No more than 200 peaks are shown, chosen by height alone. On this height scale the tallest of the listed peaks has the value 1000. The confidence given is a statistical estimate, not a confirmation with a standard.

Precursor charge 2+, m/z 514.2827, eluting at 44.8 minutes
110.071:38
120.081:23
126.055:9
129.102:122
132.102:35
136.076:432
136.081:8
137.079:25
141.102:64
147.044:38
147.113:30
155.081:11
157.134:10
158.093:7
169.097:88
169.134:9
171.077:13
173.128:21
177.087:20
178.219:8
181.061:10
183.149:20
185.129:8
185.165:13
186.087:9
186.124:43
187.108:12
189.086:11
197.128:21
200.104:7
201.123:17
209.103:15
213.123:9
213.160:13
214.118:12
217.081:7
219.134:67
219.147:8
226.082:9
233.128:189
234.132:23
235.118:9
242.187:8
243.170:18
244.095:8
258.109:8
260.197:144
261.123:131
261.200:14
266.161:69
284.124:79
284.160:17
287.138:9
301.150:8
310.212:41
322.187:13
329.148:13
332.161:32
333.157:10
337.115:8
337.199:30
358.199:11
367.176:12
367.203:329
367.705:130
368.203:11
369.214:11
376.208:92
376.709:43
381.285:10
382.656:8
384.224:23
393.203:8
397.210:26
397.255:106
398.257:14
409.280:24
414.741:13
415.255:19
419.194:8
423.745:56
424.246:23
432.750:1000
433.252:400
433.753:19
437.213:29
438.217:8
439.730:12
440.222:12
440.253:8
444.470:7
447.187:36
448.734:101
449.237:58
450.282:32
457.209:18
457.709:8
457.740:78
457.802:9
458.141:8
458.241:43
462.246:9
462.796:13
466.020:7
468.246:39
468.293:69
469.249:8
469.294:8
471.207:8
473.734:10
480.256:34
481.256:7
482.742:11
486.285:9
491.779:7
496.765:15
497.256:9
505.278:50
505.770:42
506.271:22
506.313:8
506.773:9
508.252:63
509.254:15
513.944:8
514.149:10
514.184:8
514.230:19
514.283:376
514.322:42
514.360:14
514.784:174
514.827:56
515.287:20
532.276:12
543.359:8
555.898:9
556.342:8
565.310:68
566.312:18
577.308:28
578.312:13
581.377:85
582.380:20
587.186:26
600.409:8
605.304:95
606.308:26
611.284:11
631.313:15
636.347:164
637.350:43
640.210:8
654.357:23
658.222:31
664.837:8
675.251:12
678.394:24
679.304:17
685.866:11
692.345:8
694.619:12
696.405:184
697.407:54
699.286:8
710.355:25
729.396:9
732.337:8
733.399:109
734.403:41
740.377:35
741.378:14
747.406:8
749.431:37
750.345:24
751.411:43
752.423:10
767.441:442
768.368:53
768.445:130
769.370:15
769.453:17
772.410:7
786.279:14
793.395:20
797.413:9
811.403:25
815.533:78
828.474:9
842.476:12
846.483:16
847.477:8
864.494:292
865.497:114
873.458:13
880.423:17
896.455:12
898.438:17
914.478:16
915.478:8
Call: YPADLAHKI [0.99]
Error: +1.0 ppm; Share of listed intensity explained: 66%; Cleavages seen: 8 of 8; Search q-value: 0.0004; Protein: Adenomatous polyposis coli protein (APC, P25054); Position in protein: 1000-1008; Measured neutral mass: 1026.551 Da
Assignments:
- 110.07: immonium H
- 132.10: y(1)
- 136.08: immonium Y
- 137.08: immonium Y 13C
- 141.10: internal PA-CO
- 157.13: internal LA-CO
- 169.10: internal PA
- 185.13: internal LA
- 209.10: internal AH
- 233.13: a(2)
- 234.13: a(2) 13C
- 242.19: y(2)-H2O
- 243.17: y(2)-NH3
- 260.20: y(2)
- 261.12: b(2)
- 261.20: y(2) 13C
- 266.16: internal HK
- 284.12: internal PAD
- 322.19: internal LAH
- 332.16: b(3)
- 337.20: internal AHK
- 384.22: y(7)++
- 397.21: internal PADL
- 397.26: y(3)
- 398.26: y(3) 13C
- 419.19: a(4)
- 423.75: y(8)-H2O++
- 424.25: y(8)-H2O++ 13C
- 432.75: y(8)++
- 433.25: y(8)++ 13C
- 433.75: y(8)++ 13C2
- 437.21: internal DLAH
- 438.22: internal DLAH 13C
- 439.73: b(8)-H2O++
- 440.22: b(8)-NH3++
- 447.19: b(4)
- 448.73: b(8)++
- 449.24: b(8)++ 13C
- 450.28: y(4)-H2O
- 468.25: internal PADLA
- 468.29: y(4)
- 469.25: internal PADLA 13C
- 469.29: y(4) 13C
- 505.28: prec-H2O++
- 505.77: prec-NH3++
- 506.27: prec-NH3++ 13C
- 506.77: prec-NH3++ 13C2
- 514.28: prec++
- 514.78: prec++ 13C
- 515.29: prec++ 13C2
- 581.38: y(5)
- 582.38: y(5) 13C
- 605.30: internal PADLAH
- 606.31: internal PADLAH 13C
- 631.31: b(6)
- 678.39: y(6)-H2O
- 696.41: y(6)
- 697.41: y(6) 13C
- 740.38: a(7)
- 741.38: a(7) 13C
- 749.43: y(7)-H2O
- 767.44: y(7)
- 768.37: b(7)
- 768.45: y(7) 13C
- 769.37: b(7) 13C
- 769.45: y(7) 13C2
- 846.48: y(8)-H2O
- 864.49: y(8)
- 865.50: y(8) 13C
- 896.46: b(8)
Apparently also in the isolation window: KYM[+15.9949]ATVTSI/2 at m/z 515.27, with y(2) 219.13, b(5) 611.28, b(6) 710.36, b(7) 811.40, b(8) 898.44

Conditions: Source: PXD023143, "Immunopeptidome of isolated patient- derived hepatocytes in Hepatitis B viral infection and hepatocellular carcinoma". Origin (species): Homo sapiens. Conditions of this sample: extract: HLA-I bound peptides (immunoprecipitation). No digest: the peptides were measured without adding a protease. Tandem mass spectra were obtained on Orbitrap Fusion Lumos by means of HCD fragmentation.